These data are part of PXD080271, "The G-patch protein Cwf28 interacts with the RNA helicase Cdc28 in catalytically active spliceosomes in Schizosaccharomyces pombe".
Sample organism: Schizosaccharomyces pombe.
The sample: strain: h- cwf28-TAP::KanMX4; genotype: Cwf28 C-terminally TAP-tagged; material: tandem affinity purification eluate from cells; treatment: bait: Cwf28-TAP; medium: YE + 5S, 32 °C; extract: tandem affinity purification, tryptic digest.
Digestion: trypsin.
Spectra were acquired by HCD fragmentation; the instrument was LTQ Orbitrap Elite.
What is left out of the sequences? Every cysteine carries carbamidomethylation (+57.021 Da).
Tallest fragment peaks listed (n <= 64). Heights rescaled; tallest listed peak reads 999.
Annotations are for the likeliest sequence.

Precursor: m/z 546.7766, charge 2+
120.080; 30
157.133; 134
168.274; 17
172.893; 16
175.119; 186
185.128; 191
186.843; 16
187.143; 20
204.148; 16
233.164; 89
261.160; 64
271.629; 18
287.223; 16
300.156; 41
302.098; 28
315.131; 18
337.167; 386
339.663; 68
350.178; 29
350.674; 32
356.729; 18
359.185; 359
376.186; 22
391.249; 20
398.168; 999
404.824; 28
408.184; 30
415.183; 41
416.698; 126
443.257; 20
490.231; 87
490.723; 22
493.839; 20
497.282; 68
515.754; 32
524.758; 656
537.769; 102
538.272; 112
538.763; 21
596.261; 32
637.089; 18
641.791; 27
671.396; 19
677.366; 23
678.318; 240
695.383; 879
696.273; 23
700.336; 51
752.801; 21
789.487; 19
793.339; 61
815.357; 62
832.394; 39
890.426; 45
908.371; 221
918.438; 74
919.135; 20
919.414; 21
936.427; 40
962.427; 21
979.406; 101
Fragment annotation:
| m/z | ion |
|---|---|
| 175.119 | y1+ +R |
| 497.282 | y5+ |
| 695.383 | y7+ +PT |
| 832.394 | y8+ +D(+21.98) |
| 416.698 | y8++ |
| 490.231 | y9++ +F |
| 261.160 | b2+ +IF |
| 398.168 | b3+ +D(+21.98) |
| 918.438 | b9+ |
| 677.366 | y7-H2O+ |
| 815.357 | y8-NH3+ |
| 408.184 | y8-NH3++ |
| 962.427 | y9-NH3+ |
| 233.164 | a2+ |
| 537.769 | p-H2O++ |
| 120.080 | imm F |
| 538.272 | p-H2O++ isotope |
ID: IFDPTPPGAR and a sodium ion in place of a proton (+21.982 Da), position not fixed by the fragments - 0.90
Protein match: Pre-mRNA-splicing factor ATP-dependent RNA helicase-like protein cdc28 (cdc28, Q10752) | Residues: 678-687 | Neutral mass: 1091.539 Da